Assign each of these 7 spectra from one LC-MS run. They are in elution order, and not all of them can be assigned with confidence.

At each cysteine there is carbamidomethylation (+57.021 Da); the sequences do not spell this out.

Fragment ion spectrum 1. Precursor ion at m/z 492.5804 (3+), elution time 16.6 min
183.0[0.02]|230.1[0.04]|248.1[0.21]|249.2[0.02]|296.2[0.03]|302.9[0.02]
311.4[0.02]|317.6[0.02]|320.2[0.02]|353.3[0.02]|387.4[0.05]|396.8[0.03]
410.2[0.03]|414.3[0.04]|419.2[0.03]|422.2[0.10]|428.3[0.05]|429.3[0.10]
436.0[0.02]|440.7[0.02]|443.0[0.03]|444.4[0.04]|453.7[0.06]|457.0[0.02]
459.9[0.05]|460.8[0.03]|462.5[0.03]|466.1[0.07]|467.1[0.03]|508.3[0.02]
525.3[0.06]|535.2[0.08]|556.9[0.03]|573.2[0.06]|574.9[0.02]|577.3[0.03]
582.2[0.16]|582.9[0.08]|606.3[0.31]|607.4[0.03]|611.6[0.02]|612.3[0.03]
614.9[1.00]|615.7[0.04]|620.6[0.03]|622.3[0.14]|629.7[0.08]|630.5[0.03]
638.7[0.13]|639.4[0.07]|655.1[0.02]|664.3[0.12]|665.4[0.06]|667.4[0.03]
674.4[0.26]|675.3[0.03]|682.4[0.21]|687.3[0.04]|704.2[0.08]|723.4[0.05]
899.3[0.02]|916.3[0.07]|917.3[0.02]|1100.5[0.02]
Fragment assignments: 248.1: y2 +TK | 582.2: y10++ | 638.7: y11++ +L | 674.4: y12++ +A | 525.3: b5 | 422.2: b8++ +TSE | 614.9: b11++ +DRD | 230.1: y2-H2O | 296.2: b3-NH3 | 508.3: b5-NH3
Interpretation: KALPDTSEDRDTK
Estimated confidence: near certain
Alternative assignments: nothing close

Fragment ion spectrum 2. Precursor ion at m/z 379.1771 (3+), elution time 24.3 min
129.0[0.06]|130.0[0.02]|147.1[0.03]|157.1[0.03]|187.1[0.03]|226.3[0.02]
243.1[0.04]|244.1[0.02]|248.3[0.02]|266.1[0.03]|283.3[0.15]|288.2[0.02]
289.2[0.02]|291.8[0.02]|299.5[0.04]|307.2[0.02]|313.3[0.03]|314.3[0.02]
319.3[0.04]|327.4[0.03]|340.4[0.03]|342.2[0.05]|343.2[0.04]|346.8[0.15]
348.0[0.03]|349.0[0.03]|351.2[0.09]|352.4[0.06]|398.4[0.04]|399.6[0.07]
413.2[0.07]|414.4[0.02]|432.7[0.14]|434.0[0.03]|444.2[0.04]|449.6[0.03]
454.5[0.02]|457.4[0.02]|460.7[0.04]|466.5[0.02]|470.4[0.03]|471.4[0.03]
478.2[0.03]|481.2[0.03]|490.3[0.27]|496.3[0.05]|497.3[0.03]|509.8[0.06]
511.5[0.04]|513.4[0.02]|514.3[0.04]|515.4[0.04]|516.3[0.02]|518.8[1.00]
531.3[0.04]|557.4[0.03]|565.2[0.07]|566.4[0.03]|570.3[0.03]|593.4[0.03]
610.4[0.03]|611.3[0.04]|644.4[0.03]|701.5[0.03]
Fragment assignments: 147.1: y1 +K | 307.2: y2 +C | 444.2: y3 +H | 531.3: y4 +S | 644.4: y5 +L | 351.2: y6++ +G | 432.7: y7++ +Y | 490.3: y8++ +D | 518.8: y9++ +G | 157.1: b2 +VG | 346.8: b7++ | 283.3: y7-NH3+++ or y7-H2O+++
Interpretation: VGDYGLSHCK
Estimated confidence: near certain
Alternative assignments: nothing close

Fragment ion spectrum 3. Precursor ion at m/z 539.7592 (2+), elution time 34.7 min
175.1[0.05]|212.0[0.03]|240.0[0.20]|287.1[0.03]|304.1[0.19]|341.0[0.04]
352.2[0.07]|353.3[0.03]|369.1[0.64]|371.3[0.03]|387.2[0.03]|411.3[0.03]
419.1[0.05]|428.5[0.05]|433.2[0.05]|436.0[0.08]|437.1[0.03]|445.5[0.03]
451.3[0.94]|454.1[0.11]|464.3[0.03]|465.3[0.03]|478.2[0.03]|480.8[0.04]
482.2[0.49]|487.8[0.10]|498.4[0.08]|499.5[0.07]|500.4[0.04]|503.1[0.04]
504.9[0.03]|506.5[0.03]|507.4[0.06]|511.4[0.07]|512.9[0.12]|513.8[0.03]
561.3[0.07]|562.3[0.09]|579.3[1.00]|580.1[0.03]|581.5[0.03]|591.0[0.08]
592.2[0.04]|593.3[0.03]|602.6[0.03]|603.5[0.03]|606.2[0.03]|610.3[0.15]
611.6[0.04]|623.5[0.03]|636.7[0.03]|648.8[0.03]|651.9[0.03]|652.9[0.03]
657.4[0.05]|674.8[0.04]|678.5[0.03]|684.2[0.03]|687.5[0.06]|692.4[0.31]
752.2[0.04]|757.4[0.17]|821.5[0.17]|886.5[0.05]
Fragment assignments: 175.1: y1 +R | 304.1: y2 +E | 451.3: y3 +F | 579.3: y4 +Q | 692.4: y5 +L | 821.5: y6 +E | 387.2: b3 +EQE | 287.1: y2-NH3 | 433.2: y3-H2O | 561.3: y4-H2O | 562.3: y4-NH3 | 240.0: b2-H2O | 369.1: b3-H2O | 482.2: b4-H2O | 610.3: b5-H2O | 757.4: b6-H2O | 580.1: y4 iso1
Interpretation: EQELQFER
Estimated confidence: very likely
Alternative assignments: nothing close

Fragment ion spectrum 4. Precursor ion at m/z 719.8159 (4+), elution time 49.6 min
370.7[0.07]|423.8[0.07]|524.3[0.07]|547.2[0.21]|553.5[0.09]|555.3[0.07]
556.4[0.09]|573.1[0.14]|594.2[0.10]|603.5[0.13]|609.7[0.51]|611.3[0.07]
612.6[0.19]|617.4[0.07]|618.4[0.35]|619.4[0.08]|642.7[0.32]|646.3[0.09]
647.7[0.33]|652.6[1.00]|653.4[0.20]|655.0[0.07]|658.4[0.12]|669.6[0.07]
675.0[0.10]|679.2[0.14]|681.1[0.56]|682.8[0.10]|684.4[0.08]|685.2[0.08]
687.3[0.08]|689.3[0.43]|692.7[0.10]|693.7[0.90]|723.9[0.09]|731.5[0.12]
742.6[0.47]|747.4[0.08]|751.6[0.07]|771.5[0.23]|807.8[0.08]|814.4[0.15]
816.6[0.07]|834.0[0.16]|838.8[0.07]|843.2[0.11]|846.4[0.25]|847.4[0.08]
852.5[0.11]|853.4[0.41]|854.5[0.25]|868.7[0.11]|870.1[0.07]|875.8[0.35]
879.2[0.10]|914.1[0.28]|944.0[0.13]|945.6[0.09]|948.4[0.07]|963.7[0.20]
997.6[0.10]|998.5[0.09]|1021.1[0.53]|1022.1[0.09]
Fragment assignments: no assignments
Interpretation: no confident match

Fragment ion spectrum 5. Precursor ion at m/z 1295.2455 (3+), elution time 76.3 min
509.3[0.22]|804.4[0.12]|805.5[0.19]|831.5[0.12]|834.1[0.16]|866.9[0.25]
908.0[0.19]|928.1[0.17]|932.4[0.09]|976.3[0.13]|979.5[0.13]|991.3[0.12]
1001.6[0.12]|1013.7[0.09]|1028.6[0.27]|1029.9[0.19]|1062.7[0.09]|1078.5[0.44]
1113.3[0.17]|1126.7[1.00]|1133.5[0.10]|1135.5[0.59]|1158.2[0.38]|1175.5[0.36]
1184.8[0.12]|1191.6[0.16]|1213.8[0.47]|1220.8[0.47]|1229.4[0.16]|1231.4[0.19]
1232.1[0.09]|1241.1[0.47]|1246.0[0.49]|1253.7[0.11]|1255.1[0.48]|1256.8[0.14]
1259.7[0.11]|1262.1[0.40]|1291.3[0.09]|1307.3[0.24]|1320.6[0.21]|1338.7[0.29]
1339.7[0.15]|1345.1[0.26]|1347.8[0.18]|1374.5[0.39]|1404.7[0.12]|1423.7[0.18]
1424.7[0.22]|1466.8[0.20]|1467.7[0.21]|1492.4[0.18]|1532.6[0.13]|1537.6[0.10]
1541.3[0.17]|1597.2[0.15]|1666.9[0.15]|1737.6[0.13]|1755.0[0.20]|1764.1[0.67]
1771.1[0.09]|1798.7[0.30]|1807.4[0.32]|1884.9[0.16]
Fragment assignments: 804.4: y7 | 932.4: y8 +Q | 1191.6: y10 +MQ | 1338.7: y11 +F | 1466.8: y13 +GA | 1666.9: y15 +SL | 834.1: y15++ | 1231.4: y21++ | 1423.7: b13 | 1320.6: y11-H2O | 1307.3: y23-H2O++ | 1467.7: b26-H2O++ | 1884.9: y33++ or b17 | 1339.7: y11 iso1
Interpretation: DQTTSDQSNEFGIFNSLWFSLGAFMQQGCDISPR
Estimated confidence: very likely
Alternative assignments: nothing close

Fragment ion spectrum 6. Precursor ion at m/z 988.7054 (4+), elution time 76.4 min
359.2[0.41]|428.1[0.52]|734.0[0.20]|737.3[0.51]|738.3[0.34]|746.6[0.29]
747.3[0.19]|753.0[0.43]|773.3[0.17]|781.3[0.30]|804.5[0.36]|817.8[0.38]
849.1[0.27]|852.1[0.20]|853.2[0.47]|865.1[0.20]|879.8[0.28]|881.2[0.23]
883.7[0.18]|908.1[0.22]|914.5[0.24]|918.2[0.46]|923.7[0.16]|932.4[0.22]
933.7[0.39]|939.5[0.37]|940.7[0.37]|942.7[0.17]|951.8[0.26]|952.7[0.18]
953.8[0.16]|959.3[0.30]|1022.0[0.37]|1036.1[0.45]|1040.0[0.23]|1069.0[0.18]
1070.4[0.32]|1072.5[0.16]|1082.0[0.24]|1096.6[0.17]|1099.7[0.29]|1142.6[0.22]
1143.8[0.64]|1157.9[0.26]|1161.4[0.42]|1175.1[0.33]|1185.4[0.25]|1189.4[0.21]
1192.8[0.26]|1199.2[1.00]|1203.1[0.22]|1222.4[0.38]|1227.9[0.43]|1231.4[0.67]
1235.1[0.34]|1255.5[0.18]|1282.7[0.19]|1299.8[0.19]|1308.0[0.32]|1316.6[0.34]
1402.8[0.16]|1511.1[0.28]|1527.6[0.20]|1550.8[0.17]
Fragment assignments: 359.2: y3 +SPR | 804.5: y7 | 932.4: y8 +Q | 734.0: y13++ | 1157.9: y20++ | 1231.4: y21++ +F | 1316.6: y23++ +GI | 428.1: b4 | 737.3: b7 +PPD | 746.6: b14++ | 1070.4: b19++ | 1143.8: b20++ +F | 1308.0: b24++ | 1550.8: y27-H2O++ | 914.5: b9-NH3 or y8-H2O | 1511.1: y26++ or b27++
Interpretation: DPQSPPDPPNEFGIFNSLWFSLGAFMQQGCDISPR
Estimated confidence: very likely
Alternative assignments: nothing close

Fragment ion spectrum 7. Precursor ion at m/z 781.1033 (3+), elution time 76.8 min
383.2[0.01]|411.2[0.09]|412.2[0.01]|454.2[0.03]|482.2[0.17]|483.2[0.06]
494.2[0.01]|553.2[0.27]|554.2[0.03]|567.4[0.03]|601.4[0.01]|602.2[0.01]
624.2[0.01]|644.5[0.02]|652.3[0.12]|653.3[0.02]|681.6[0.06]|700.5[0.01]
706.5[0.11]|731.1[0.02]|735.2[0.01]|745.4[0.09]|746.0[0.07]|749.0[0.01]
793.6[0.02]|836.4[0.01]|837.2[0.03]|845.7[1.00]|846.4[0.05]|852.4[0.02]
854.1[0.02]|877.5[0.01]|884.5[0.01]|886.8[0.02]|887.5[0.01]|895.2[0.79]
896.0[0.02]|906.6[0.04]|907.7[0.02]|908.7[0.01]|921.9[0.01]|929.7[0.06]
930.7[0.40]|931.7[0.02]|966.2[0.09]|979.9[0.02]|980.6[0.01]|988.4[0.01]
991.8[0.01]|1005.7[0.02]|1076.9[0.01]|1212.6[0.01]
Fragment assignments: 567.4: y5 | 906.6: y8 +LLL | 681.6: y13++ | 745.4: y14++ +Q | 845.7: y16++ +EA | 895.2: y17++ +V | 930.7: y18++ +A | 966.2: y19++ +A | 644.5: y19+++ | 706.5: y20+++ +W | 411.2: b3 +(-17.03)-QLW | 482.2: b4 +A | 553.2: b5 +A | 652.3: b6 +V | 412.2: b3 iso1 | 483.2: b4 iso1 | 554.2: b5 iso1 | 653.3: b6 iso1 | 907.7: y8 iso1
Interpretation: (-17.03)-QLWAAVEAQDVAAVLLLLAHAR
Estimated confidence: near certain
Alternative assignments: nothing close

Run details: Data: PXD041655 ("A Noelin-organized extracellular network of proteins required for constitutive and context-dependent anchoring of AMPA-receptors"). Species listed for the study: Mus musculus and Rattus norvegicus. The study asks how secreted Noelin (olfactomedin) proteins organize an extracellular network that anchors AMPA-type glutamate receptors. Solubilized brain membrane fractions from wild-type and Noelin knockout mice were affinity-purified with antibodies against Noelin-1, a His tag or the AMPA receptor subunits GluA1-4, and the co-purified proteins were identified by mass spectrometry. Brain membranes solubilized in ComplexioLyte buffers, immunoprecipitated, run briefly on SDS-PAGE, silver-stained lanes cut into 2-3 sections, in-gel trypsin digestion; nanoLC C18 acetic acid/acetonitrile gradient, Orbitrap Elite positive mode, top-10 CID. Recorded for this sample: method: Orbitrap Elite, nanoLC-MS/MS, CID top-10, positive; genotype: wild type; treatment: affinity purification with anti-GluA1-4 antibody mix. The protein sample was treated with trypsin for digestion. These are CID spectra. Fragment masses are of low resolution, good to about 0.5 m/z.